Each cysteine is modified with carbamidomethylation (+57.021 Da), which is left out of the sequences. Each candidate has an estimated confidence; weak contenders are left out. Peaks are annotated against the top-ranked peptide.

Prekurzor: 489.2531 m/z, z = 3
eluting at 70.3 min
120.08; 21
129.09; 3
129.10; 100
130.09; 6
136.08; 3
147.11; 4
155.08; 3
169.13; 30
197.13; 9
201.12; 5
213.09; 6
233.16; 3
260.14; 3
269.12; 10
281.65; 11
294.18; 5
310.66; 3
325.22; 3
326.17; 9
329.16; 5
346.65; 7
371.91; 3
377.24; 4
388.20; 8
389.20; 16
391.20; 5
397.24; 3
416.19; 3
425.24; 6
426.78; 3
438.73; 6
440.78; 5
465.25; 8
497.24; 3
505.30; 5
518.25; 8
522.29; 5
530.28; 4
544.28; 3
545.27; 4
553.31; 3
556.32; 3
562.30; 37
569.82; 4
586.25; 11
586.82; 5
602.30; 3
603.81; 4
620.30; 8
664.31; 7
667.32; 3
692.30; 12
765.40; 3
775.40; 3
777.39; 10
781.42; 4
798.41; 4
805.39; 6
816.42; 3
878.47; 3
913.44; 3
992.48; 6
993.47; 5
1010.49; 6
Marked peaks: y1 (147.11); y2 (294.18); y4 (465.25); y5 (562.30); y5^2 (281.65); y8 (913.44); y9 (1010.49); y11^2 (603.81); b2 (260.14); b5 (553.31); b6 (692.30); b6^2 (346.65); b7 (805.39); y1-H2O (129.10); y1-NH3 (130.09); y3-NH3 (391.20); y5-NH3 (545.27); y9-H2O (992.48); y9-NH3 (993.47); y9-NH3^2 (497.24); a7 (777.39); internal PGN (269.12); internal KPV (325.22); internal PGNF (416.19); immonium F (120.08)
Peptide: MKPVPDLVPGNFK with an aluminium ion in place of three protons (+23.958 Da); the site is not settled (90%)
Organism: Homo sapiens

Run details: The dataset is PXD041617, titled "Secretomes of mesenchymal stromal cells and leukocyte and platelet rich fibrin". The sample was prepared from Homo sapiens. The sample: material: L-PRF conditioned medium; extract: conditioned medium, 3 kDa ultrafiltration. Digestion protease: trypsin. Instrument: LTQ Orbitrap Elite; fragmentation: HCD.